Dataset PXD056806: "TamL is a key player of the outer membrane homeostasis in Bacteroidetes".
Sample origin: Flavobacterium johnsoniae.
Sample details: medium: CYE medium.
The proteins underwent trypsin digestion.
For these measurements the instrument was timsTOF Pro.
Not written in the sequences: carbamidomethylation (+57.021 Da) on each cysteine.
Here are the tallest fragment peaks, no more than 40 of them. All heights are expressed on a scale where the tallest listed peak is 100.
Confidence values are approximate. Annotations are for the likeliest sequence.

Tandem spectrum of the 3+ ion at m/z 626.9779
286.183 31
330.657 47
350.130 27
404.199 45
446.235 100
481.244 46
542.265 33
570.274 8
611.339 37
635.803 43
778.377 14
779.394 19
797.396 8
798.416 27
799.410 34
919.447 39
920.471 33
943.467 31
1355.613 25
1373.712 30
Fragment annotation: 611.339 = y5; 797.396 = y7 +GE; 919.447 = b8; 570.274 = b10^2 +YG; 1355.613 = b12 +ES; 779.394 = y7-H2O; 330.657 = b6-NH3^2; 350.130 = internal YGE
Sequence: KYRGGDEIYGESIYTK - strong
Molecular formula: C84H127N21O28; Precursor error: -2.2 ppm; Share of listed intensity explained: 31%; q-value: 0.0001; Measured neutral mass: 1877.912 Da